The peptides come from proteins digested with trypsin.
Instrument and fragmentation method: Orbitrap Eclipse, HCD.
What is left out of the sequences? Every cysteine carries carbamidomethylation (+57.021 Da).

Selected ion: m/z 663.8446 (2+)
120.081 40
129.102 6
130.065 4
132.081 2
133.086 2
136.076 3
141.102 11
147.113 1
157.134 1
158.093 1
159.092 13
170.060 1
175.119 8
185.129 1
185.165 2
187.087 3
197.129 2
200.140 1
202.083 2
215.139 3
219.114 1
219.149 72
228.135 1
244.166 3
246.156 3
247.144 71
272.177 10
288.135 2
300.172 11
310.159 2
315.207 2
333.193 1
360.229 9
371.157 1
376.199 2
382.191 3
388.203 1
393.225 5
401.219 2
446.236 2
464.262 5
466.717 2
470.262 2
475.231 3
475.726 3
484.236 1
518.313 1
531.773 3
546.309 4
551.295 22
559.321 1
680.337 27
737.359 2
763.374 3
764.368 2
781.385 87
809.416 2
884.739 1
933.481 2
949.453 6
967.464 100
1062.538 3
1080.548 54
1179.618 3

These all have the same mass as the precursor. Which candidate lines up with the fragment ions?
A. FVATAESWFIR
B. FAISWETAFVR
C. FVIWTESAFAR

C
b and y ions matched: 4 for A, 3 for B and 14 for C.

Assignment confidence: near certain, 99%
Fragment matches: y8 at 967.464, y7 at 781.385, a2 at 219.149, b2 at 247.144, y9 at 1080.548, imm. F at 120.081, y6 at 680.337, y5 at 551.295, imm. W at 159.092, IW internal at 300.172, IW-CO internal at 272.177, b3 at 360.229, y1 at 175.119, y8-H2O at 949.453, y4 at 464.262, y3 at 393.225, b4 at 546.309, y7-H2O at 763.374, y8-NH3++ at 475.726, y7-H2O++ at 382.191, y10 at 1179.618, y9-H2O at 1062.538, y9-H2O++ at 531.773, y8-H2O++ at 475.231, y2 at 246.156, WT internal at 288.135, y3-NH3 at 376.199, IWT internal at 401.219, AF internal at 219.114, y8++ at 484.236, a4 at 518.313, y1-NH3 at 158.093